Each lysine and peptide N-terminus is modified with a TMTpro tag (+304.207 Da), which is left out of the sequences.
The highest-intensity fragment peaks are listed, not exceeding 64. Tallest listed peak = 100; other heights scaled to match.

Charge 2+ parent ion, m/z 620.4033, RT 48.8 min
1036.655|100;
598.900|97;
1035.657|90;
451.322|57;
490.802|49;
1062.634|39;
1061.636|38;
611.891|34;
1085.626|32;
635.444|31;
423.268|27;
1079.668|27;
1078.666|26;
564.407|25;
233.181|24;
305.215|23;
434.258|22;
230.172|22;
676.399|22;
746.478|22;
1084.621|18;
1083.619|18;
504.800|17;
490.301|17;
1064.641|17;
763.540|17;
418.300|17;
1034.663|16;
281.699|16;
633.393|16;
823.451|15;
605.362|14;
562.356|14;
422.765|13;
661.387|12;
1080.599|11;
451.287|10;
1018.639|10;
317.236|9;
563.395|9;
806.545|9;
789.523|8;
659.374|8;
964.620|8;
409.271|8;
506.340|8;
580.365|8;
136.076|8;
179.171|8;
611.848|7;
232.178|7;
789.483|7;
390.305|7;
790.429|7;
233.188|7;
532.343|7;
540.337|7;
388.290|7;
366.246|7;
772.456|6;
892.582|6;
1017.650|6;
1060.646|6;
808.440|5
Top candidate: TAAGAIK - likely
Measured neutral mass: 1238.792 Da
Assigned peaks: {"451.322": "y1", "564.407": "y2", "635.444": "y3", "605.362": "b4", "676.399": "b5", "789.483": "b6", "746.478": "y5-NH3", "611.891": "prec-NH3^2", "305.215": "tag ion"}

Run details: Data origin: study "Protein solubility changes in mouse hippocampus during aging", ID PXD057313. Origin (species): Mus musculus. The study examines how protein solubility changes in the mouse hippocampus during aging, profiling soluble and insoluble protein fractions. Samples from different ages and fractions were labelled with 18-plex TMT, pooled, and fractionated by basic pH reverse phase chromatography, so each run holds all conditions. Sample conditions: run type: fraction series; material: hippocampus; fraction: 40. Enzyme: trypsin. Measured on Orbitrap Exploris 480 (HCD).